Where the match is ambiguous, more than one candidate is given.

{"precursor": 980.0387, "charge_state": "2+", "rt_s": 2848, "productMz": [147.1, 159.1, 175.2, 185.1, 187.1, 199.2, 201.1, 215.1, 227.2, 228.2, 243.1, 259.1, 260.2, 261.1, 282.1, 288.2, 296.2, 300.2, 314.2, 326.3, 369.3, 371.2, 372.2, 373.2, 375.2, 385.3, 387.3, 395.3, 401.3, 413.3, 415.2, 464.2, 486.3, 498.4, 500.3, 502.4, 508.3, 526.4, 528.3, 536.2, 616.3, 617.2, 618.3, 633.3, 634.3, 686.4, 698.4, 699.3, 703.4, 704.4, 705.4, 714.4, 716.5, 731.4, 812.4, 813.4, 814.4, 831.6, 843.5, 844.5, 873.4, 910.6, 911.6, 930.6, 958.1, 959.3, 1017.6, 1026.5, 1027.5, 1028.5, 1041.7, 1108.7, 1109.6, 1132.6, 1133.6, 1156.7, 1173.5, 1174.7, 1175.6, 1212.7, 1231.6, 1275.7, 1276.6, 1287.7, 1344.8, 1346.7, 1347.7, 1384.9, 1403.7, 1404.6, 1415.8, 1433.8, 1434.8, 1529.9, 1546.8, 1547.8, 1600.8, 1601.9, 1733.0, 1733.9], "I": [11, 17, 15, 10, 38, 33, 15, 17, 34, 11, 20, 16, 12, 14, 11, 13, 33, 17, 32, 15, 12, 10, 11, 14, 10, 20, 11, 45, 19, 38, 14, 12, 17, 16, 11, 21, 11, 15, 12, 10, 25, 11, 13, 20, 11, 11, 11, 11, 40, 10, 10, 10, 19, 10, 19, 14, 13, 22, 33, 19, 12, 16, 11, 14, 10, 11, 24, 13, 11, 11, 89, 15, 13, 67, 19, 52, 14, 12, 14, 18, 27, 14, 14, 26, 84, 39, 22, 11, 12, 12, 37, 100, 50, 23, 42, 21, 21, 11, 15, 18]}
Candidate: IISVLSDVDSNISNLELK 99%
Molecular formula: C85H147N21O31; Monoisotopic mass: 1958.0572 Da; Matched intensity: 42%; Backbone bonds with an ion: 14 of 17; Protein match: Restriction modification system DNA specificity domain (Nmar_0605, A9A372); Location: 412-429; Organism: Nitrosopumilus maritimus; Residues whose order the peaks leave open: N11-I12, L15-E16
Fragment assignments:
1433.8 → y13+
1132.6 → y10+
1434.8 → y13+ isotope
395.3 → b4-H2O+
1546.8 → y14+
703.4 → y6+
1346.7 → y12+
413.3 → b4+
227.2 → b2+
199.2 → a2+
296.2 → b3-H2O+
314.2 → b3+
1231.6 → y11+
616.3 → y5+
1017.6 → y9+
1347.7 → y12+ isotope
1547.8 → y14+ isotope
502.4 → y4+
385.3 → a4+
1133.6 → y10+ isotope
1733.9 → y16+ isotope
498.4 → a5+
526.4 → b5+
1733.0 → y16+
930.6 → y8+
260.2 → y2+
372.2 → y3-NH3+
617.2 → y5+ isotope
508.3 → b5-H2O+
147.1 → y1+
686.4 → y6-NH3+
704.4 → y6+ isotope

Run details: Species sampled: Nitrosopumilus maritimus SCM1. The study asks how growth temperature and iron availability interact to shape iron requirements and iron use efficiency in the marine ammonia-oxidizing archaeon Nitrosopumilus maritimus SCM1. Cultures were grown at 23, 27 and 32 °C under low-iron (250 nM) and high-iron (1.25 µM) conditions, and whole-cell proteomes were compared. Experimental condition: strain: SCM1; material: whole cells; medium: trace metal clean medium with 1 mM ammonia. Digested with trypsin. Which instrument? Orbitrap Fusion. Fragment masses are of low resolution, good to about 0.5 m/z.